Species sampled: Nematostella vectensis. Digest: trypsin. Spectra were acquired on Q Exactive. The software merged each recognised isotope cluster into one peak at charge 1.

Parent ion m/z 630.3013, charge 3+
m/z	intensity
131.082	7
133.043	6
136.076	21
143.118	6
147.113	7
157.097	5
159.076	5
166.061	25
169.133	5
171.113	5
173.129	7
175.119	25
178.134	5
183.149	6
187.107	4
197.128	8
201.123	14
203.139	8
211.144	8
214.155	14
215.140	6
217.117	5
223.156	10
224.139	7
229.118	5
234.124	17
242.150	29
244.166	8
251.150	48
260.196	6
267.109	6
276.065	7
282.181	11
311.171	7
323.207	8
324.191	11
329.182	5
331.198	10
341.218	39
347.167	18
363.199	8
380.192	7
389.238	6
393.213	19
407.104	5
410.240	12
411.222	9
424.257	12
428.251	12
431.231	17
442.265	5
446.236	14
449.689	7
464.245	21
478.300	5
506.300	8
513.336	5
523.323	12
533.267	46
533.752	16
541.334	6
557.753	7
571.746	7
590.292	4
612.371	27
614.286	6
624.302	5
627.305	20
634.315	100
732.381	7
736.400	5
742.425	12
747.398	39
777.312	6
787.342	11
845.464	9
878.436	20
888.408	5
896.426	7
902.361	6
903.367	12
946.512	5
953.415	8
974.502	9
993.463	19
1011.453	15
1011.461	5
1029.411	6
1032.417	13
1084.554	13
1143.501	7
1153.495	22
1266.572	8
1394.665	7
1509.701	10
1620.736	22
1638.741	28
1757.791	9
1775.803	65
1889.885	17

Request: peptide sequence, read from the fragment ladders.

The 3+ precursor at m/z 630.3013 corresponds to a neutral mass of 1887.882 Da.

Stepping through the y ions from the C-terminus, beginning from water plus a proton (19.018):
y1 175.119: +156.101 = R
y3 347.167: +172.048 = possibly D + G
y4 446.236: +99.069 = V
y5 533.267: +87.031 = S
y6 634.315: +101.048 = T
y7 747.398: +113.083 = L/I
y8 878.436: +131.038 = M
y9 993.463: +115.027 = D
y10 1153.495: +160.032 = C(+57.02)
y11 1266.572: +113.077 = L/I
y12 1394.665: +128.093 = K
y13 1509.701: +115.036 = D
y14 1638.741: +129.040 = E
y15 1775.803: +137.062 = H
The last y ion falls 113.09 short of MH+, which corresponds to L/I

The b ladder begins at 1.007 (a proton) and is read from the N-terminus:
b2 251.150: +250.143 = possibly H + L/I
b3 380.192: +129.042 = E
b 736.400: +356.208 = a stretch of undetermined residues
b 896.426: +160.026 = C(+57.02)
b 1011.453: +115.027 = D

That gives LHEDKLC(cam)DMLTSV[172.048 Da]R; these steps do not settle the rest. L is written for L/I.

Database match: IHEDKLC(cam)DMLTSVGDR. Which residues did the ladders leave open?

172.048 Da is GD, whose residues add up to 172.048.
Calculated mass 1887.882 Da; observed 1887.882 Da.

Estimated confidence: confident, 99%
Fragment annotation: [(634.315, "y6"), (1775.803, "y15"), (251.150, "b2"), (533.267, "y5"), (747.398, "y7"), (1638.741, "y14"), (175.119, "y1"), (1620.736, "y14-18"), (1153.495, "y10"), (878.436, "y8"), (993.463, "y9"), (347.167, "y3"), (1011.453, "b8"), (446.236, "y4"), (1509.701, "y13"), (223.156, "a2"), (1757.791, "y15-18"), (1266.572, "y11"), (197.128, "int LT-18"), (1394.665, "y12"), (276.065, "int C(cam)D"), (896.426, "b7"), (571.746, "b9^2"), (380.192, "b3"), (133.043, "imm. C(cam)"), (215.140, "int LT"), (267.109, "int HE"), (888.408, "y15^2"), (407.104, "int C(cam)DM"), (736.400, "b6"), (157.097, "int VG"), (624.302, "prec-18^3"), (187.107, "int SV")]